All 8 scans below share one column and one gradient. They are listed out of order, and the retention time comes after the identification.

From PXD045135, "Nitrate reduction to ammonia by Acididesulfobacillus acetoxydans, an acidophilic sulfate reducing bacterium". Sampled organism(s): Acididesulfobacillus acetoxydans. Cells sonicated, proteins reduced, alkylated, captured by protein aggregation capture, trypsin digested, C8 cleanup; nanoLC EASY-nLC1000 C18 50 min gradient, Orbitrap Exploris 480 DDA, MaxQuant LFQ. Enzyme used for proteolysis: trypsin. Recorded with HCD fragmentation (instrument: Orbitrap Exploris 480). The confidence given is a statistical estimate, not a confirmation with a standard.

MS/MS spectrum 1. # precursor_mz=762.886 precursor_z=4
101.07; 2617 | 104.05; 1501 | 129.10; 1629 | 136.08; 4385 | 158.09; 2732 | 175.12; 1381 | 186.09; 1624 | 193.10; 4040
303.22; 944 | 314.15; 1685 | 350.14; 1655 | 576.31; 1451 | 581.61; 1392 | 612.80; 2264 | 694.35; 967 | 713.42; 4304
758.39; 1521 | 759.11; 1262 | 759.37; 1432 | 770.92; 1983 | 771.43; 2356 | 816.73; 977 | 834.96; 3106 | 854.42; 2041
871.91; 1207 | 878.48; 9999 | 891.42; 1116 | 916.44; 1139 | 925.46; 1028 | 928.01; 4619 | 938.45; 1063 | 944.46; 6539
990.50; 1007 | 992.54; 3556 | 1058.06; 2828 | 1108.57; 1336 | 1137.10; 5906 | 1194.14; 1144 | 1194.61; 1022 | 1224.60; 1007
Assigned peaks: imm. Q 101.07; imm. M 104.05; imm. Y 136.08; a2 158.09; y1 175.12; b2 186.09; y2 303.22; b3 314.15; int(GEY) 350.14; y5 576.31; y12^2+ 713.42; y20^3+ 758.39; y13^2+ 770.92; y13^2+ 13C 771.43; y14^2+ 834.96; y15^2+ 878.48; y16^2+ 928.01; b17-NH3^2+ 938.45; y17^2+ 992.54; y18^2+ 1058.06; y19^2+ 1108.57; y20^2+ 1137.10
Candidates, best first:
1. NAQGEYLGTMEVSQDIRPIQEISGEKR (almost certain, 99%)
Recorded at 28.0 min

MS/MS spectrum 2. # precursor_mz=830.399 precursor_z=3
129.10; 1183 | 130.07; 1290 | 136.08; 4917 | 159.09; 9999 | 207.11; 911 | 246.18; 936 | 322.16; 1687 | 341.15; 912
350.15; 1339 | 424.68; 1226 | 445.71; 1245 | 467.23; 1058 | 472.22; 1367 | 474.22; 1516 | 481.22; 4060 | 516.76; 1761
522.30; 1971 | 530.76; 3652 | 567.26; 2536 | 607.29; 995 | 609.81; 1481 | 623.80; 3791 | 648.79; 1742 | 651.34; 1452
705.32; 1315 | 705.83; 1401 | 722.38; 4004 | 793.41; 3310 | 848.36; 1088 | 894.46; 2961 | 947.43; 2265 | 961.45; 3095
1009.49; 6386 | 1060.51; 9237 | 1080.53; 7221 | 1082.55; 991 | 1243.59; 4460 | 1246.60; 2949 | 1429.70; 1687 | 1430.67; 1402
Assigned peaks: y1-H2O 129.10; imm. Y 136.08; imm. W 159.09; y2 246.18; int(WY-CO) 322.16; int(PEN) 341.15; int(WY) 350.15; b8^2+ 445.71; b9-H2O^2+ 472.22; b9^2+ 481.22; y4 522.30; b10^2+ 530.76; int(PHDSAV) 607.29; b11^2+ 623.80; y5 651.34; b12^2+ 705.32; b12^2+ 13C 705.83; y6 722.38; y7 793.41; y8 894.46; b9 961.45; y9 1009.49; b10 1060.51; y10 1080.53; y11 1243.59; b11 1246.60
Candidates, best first:
1. IPENPHDSAVWYADTAAEFEVK (almost certain, 99%)
Recorded at 55.0 min

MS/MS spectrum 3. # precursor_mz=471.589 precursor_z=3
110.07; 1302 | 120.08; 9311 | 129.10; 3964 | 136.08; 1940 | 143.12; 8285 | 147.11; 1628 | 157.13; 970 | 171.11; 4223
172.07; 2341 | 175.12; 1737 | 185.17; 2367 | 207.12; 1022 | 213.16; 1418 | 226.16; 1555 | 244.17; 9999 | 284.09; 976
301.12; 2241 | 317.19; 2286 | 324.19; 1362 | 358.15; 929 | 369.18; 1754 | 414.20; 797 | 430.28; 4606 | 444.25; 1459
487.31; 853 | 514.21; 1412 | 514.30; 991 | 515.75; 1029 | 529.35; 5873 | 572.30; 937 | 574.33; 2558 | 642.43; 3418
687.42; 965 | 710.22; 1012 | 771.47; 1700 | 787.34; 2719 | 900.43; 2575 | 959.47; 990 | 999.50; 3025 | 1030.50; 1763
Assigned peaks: imm. H 110.07; imm. F 120.08; y1-H2O 129.10; a2 143.12; y1 147.11; b2 171.11; y2-H2O 226.16; y2 244.17; int(HFND) 514.21; y9^2+ 515.75; y10^2+ 572.30; y8 959.47; y9 1030.50
Candidates, best first:
1. AVVLATTHFNDPK (highly likely, 90%)
Looks chimeric with: GNELVLAAR (2+), giving b2 172.07; y1 175.12; b3 301.12; y3 317.19; b4 414.20; y4 430.28; y5 529.35; y6 642.43; y7 771.47
Recorded at 16.5 min

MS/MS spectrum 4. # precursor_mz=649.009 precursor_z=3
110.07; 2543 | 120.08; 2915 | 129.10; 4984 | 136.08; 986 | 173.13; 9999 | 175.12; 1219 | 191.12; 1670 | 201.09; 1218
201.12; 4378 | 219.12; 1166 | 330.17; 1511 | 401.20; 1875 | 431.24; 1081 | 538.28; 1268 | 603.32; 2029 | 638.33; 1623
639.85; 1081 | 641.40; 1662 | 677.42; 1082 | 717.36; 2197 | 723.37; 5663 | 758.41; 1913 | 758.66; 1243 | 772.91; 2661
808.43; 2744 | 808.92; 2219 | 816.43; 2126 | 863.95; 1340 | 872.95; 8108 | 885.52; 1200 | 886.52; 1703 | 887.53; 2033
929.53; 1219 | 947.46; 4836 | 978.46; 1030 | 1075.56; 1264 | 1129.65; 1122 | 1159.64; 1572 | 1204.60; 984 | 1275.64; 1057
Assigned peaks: a2 173.13; y1 175.12; int(EA) 201.09; b2 201.12; b3 330.17; b4 401.20; y4 431.24; y11^2+ 538.28; y6 603.32; y13^2+ 638.33; y15^2+ 723.37; y16^2+ 772.91; y17^2+ 808.43; y18-H2O^2+ 863.95; y18^2+ 872.95; y10 947.46; y11 1075.56; y12 1204.60; y13 1275.64
Candidates, best first:
1. TVEAVGLAEKGATDATGQAR (almost certain, 99%)
Recorded at 19.9 min

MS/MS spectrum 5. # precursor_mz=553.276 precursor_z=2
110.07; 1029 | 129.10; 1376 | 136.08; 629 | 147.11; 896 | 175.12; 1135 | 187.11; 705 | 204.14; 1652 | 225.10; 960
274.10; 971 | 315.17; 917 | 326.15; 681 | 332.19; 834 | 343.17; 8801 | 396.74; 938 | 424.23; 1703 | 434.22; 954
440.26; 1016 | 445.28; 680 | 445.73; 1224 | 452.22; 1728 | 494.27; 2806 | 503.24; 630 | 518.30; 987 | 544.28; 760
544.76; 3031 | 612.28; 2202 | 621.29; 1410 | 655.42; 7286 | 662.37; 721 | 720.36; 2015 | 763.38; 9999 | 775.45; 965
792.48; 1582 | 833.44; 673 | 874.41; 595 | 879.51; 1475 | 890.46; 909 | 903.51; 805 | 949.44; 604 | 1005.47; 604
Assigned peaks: imm. Y 136.08; y1 175.12; b3-NH3 326.15; b3 343.17; y4 494.27; parent-NH3^2+ 544.76; b6 612.28; y7 763.38; b8 874.41; y9 949.44
Candidates, best first:
1. RADPGDYVGR (almost certain, 99%)
Looks chimeric with: AGVSHPLLQGK (2+), giving y1 147.11; y2 204.14; b4 315.17; y3 332.19; y4 445.28; b5 452.22; y6 655.42; b7 662.37; b8 775.45; y7 792.48; y8 879.51; b9 903.51
Recorded at 9.1 min

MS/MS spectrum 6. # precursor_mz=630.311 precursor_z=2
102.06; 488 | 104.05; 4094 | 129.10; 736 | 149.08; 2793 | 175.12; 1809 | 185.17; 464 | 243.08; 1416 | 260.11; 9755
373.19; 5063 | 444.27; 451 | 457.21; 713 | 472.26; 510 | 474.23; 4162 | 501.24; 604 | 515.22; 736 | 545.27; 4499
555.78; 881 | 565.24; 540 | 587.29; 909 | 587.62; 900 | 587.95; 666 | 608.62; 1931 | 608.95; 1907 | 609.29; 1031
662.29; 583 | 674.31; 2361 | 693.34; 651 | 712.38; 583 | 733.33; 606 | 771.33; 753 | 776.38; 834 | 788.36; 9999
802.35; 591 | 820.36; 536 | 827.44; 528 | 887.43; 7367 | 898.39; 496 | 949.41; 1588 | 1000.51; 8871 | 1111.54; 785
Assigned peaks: imm. E 102.06; imm. M 104.05; y1 175.12; b2-NH3 243.08; b2 260.11; b3 373.19; a4 444.27; y4-NH3 457.21; b4 472.26; y4 474.23; y5 545.27; y10-H2O^2+ 555.78; y6 674.31; y7-NH3 771.33; y7 788.36; y8 887.43; y9 1000.51; y10-NH3 1111.54
Candidates, best first:
1. MQLVNEAPSDR (almost certain, 99%)
Looks chimeric with: RQDDFASEVM(ox)KEM(ox)NR (3+), giving b4 515.22; y4 565.24; b5 662.29; y5 693.34; b6 733.33; b7 820.36; b8 949.41
Recorded at 14.8 min

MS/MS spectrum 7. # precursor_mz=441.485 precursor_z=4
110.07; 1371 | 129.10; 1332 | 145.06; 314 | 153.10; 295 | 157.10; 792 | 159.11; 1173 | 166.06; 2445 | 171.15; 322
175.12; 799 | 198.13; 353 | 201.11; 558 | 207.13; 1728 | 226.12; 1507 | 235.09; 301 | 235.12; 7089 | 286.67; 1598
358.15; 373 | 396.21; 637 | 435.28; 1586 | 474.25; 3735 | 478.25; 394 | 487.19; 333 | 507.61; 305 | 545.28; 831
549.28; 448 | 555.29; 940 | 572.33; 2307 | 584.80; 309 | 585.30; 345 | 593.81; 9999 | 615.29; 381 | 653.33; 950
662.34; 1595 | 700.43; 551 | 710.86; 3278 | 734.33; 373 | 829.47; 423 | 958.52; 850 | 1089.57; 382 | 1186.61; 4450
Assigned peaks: imm. H 110.07; a2 129.10; int(GS) 145.06; b2 157.10; y1 175.12; int(PH-CO) 207.13; b3-H2O 226.12; int(PH) 235.12; y4^2+ 286.67; int(PME) 358.15; y9^3+ 396.21; y3 435.28; y11^3+ 474.25; int(PMEE) 487.19; y8^2+ 545.28; y14^3+ 555.29; y4 572.33; y9-H2O^2+ 584.80; y9-NH3^2+ 585.30; y9^2+ 593.81; int(PMEEK) 615.29; y10-H2O^2+ 653.33; y10^2+ 662.34; y5 700.43; y11^2+ 710.86; y6 829.47; y7 958.52; y8 1089.57; y9 1186.61
Candidates, best first:
1. VGSVPHPMEEKHFIR (almost certain, 99%)
Recorded at 13.4 min

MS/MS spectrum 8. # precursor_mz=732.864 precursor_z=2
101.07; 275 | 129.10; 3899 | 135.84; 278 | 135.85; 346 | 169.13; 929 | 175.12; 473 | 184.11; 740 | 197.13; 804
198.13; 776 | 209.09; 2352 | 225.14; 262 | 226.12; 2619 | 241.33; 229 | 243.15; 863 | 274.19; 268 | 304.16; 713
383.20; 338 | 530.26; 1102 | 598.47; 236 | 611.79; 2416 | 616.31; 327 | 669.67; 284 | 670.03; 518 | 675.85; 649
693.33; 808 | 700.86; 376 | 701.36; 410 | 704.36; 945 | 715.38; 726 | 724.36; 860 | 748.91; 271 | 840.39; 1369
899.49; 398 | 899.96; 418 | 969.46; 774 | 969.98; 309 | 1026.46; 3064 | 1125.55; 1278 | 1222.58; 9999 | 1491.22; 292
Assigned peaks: int(PV-CO) 169.13; y1 175.12; int(PV) 197.13; b2-H2O 225.14; b2-NH3 226.12; b2 243.15; y2 304.16; int(PVGE) 383.20; y4 530.26; y10^2+ 611.79; y11^2+ 675.85; y5 693.33; parent-NH3^2+ 724.36; y6 840.39; y8 1026.46; y10 1222.58
Candidates, best first:
1. NKPVGEFYPEER (almost certain, 99%)
Recorded at 14.4 min